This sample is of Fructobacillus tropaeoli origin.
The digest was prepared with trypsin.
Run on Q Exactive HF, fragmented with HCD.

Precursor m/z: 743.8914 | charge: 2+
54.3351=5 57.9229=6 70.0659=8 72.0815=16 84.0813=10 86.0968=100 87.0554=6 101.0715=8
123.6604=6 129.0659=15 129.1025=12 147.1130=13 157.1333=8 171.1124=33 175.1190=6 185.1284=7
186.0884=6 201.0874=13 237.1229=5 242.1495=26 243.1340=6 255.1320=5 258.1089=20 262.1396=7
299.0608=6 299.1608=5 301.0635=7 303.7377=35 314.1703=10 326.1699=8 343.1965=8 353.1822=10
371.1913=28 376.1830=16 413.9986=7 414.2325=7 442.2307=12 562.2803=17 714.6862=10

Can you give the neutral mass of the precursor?
The expression (m/z − 1.00728) × 2 evaluates to 1485.768 Da.

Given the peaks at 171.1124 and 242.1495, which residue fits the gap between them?
The separation is 71.0371, consistent with alanine (A) at residue mass 71.0371.

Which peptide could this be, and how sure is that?
IGAELAEQLSVNDK
Match confidence: almost certain
Other contenders: none in contention

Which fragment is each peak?
imm V = 72.0815, imm K-NH3 = 84.0813, imm L/I = 86.0968, imm N = 87.0554, imm Q = 101.0715, int(GA) = 129.0659, y1-H2O = 129.1025, y1 = 147.1130, int(LA-CO) = 157.1333, b2 = 171.1124, int(LA) = 185.1284, int(AE) = 201.0874, b3 = 242.1495, int(EL) = 243.1340, int(EQ) = 258.1089, y2 = 262.1396, int(AEL) = 314.1703, a4 = 343.1965, b4-H2O = 353.1822, b4 = 371.1913, y3 = 376.1830, int(LSVN) = 414.2325, int(LAEQ) = 442.2307, y5 = 562.2803

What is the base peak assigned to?
m/z: 86.0968 | Ion: imm L/I | Description: the immonium ion of leucine or isoleucine

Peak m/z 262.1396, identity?
mz=262.1396; ion=y2; description=the last 2 residues (DK), charge 1+

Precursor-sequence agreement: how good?
From the calculated m/z, 743.8910, an error of +0.5 ppm follows.